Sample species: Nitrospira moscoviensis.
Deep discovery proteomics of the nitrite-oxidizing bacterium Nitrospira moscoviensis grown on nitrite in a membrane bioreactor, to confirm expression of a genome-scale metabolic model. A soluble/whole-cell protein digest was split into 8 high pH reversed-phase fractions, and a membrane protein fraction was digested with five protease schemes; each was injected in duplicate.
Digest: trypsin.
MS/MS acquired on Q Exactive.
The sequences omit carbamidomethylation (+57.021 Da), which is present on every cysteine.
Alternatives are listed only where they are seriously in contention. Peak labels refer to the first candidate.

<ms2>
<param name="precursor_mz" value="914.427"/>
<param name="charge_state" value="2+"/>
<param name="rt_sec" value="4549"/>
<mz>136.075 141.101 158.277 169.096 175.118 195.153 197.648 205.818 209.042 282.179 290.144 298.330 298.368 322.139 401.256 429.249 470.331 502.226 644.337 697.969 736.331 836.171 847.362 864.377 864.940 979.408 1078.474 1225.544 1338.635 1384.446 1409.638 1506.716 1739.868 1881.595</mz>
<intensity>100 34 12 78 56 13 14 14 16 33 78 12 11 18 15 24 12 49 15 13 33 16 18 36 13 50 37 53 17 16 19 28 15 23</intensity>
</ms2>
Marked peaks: 136.075 (Imm-Y), 141.101 (int PA-CO), 169.096 (int PA), 175.118 (y1), 282.179 (int PAL), 290.144 (y2), 322.139 (b3), 429.249 (int PALF), 502.226 (y4), 736.331 (y6), 847.362 (y7-NH3), 864.377 (y7), 979.408 (y8), 1078.474 (y9), 1225.544 (y10), 1338.635 (y11), 1506.716 (y13)
Best candidate: TGYPALFVDQAYPDDR
ID confidence: almost certain
Could also be: none
PTMs: none; Chemical formula: C83H118N20O27; Cleavages seen: 10 of 15; Neutral mass: 1826.839 Da